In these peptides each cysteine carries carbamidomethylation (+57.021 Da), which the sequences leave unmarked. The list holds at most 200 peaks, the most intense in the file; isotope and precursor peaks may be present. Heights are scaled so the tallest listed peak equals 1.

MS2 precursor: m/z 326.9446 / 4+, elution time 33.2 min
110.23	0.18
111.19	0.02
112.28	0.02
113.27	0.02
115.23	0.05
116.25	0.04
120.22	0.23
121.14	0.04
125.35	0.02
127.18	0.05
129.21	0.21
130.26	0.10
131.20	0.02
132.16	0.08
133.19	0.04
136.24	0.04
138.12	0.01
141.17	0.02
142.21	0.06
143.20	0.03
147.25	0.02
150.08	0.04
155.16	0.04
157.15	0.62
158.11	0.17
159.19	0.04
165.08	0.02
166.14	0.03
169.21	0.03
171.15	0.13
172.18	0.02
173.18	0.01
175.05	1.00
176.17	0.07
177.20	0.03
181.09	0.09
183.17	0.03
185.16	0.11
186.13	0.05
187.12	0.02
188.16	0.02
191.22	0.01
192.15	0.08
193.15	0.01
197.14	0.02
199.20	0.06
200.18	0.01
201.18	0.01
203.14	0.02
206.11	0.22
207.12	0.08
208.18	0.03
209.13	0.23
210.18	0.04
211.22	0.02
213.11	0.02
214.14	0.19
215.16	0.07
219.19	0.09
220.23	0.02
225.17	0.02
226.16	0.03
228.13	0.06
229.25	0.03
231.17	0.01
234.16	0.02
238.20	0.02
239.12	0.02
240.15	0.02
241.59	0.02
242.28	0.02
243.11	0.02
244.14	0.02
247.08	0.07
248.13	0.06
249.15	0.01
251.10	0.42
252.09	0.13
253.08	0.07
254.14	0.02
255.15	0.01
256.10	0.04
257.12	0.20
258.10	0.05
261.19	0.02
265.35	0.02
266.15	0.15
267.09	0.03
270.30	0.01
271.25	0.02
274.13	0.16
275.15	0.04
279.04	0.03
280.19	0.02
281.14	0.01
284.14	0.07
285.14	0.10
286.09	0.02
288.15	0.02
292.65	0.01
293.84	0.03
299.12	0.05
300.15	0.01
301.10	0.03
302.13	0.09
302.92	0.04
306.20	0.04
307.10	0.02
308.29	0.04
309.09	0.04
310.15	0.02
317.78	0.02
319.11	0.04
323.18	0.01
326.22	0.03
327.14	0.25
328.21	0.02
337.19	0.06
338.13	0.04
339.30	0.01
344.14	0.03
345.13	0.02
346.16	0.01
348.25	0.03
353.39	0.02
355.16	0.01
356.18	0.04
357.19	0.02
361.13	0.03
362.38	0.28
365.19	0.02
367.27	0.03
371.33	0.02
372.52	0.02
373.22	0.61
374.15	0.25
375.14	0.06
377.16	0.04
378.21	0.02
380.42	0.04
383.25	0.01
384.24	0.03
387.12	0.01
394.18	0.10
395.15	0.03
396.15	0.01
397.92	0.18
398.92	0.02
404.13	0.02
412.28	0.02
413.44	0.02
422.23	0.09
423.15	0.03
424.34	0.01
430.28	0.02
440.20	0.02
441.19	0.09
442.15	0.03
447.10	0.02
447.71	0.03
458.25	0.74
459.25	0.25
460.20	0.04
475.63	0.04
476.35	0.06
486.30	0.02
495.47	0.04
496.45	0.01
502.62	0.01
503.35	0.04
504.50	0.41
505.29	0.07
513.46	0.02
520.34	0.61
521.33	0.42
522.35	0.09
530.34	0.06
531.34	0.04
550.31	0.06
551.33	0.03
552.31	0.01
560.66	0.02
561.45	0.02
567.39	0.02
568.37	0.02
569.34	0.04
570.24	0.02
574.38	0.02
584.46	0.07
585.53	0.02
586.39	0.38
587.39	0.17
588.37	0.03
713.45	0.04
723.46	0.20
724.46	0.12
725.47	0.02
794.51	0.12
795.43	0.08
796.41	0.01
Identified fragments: imm. H = 110.23 | a2 or y1-H2O = 157.15 | y1 = 175.05 | y2^2+ = 181.09 | b2 = 185.16 | y5^2+ = 362.38 | b5-H2O = 394.18 | b5-H2O 13C = 395.15 | y6^2+ = 397.92 | y3-NH3 = 441.19 | y3-NH3 13C = 442.15 | y3 = 458.25 | y3 13C = 459.25 | y9^2+ = 504.50 | y4 = 586.39 | y4 13C = 587.39 | y5 = 723.46 | y6 = 794.51
First choice: LALGGVAHKPWR
Match confidence: 99%
Mods: none
Molecular formula: C61H97N19O13
Matched intensity: 33%
Cleavages seen: 8 of 11
Measured neutral mass: 1303.749 Da

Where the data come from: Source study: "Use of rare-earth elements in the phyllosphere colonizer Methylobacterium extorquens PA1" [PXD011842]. The biological material was derived from Methylorubrum extorquens PA1. The sample: strain: PA1; material: bacterial cells; setting: in planta (Arabidopsis thaliana phyllosphere). Digestion was done with trypsin. Recorded with HCD fragmentation (instrument: Orbitrap Fusion). Fragment masses are of low resolution, good to about 0.5 m/z.